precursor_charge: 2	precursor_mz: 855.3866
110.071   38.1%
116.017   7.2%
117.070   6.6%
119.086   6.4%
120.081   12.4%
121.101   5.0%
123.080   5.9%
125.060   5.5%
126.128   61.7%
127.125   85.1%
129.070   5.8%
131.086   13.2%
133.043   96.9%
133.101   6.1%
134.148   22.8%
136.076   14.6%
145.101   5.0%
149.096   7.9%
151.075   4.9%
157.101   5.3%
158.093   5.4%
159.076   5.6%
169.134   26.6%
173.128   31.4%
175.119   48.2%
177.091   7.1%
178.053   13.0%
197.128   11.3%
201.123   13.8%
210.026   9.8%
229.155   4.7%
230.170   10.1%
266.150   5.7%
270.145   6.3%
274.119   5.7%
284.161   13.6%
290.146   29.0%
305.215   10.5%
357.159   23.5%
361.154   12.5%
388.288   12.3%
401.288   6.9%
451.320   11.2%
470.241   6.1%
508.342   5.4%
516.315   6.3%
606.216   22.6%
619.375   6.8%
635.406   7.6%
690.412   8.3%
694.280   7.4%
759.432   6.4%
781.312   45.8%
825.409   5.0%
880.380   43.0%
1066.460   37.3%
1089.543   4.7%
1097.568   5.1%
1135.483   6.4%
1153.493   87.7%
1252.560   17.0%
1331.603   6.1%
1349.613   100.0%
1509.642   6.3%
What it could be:
- SLC[+57.0215]PVSWVSAW[+31.9898]DDR (prob. 0.85)
PTMs: carbamidomethylation on C3 and dioxidation on W11 | Molecular formula: C74H108N20O25S | Calculated mass: 1708.7515 Da | Error: +4.2 ppm | Backbone bonds with an ion: 10 of 13 | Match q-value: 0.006 | Source protein: Cytochrome c oxidase subunit 6B1 (Cox6b1, P56391) | Position in protein: 63-76 | Measured neutral mass: 1708.759 Da
Fragment matches:
| m/z | ion |
|---|---|
| 175.12 | y1 |
| 290.15 | y2 |
| 694.28 | y5 |
| 781.31 | y6 |
| 880.38 | y7 |
| 1066.46 | y8 |
| 1153.49 | y9 |
| 1252.56 | y10 |
| 1349.61 | y11 |
| 1509.64 | y12 |
| 201.12 | b2 |
| 361.15 | b3 |
| 158.09 | y1-NH3 |
| 606.22 | y4-NH3 |
| 1135.48 | y9-H2O |
| 1331.60 | y11-H2O |
| 173.13 | a2 |
| 159.08 | internal-SA |
| 169.13 | internal-PV-CO |
| 197.13 | internal-PV |
| 266.15 | internal-PVS-H2O |
| 274.12 | internal-SW |
| 284.16 | internal-PVS |
| 357.16 | internal-C[+57.0215]PV |
| 470.24 | internal-LC[+57.0215]PV |
| 133.04 | Imm-C(cam) |

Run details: The study's record names Acyrthosiphon pisum and Mus musculus. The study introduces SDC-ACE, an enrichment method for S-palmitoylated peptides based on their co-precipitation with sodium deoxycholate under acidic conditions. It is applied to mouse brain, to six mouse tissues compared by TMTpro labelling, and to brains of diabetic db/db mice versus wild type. Conditions of this sample: material: tissue membrane protein fraction (pooled TMT mix of six tissues); tmt channels: kidney, heart, brain, liver, brown adipose tissue, white adipose tissue (2 replicates each), tissue mixture; extract: SDC-ACE enriched de-palmitoylated peptides; method: TMTpro labelling, high pH RP fractionation, Orbitrap Exploris 480, HCD; fraction: high pH fraction 02. For digestion, trypsin was used. The experiment used HCD for fragmentation.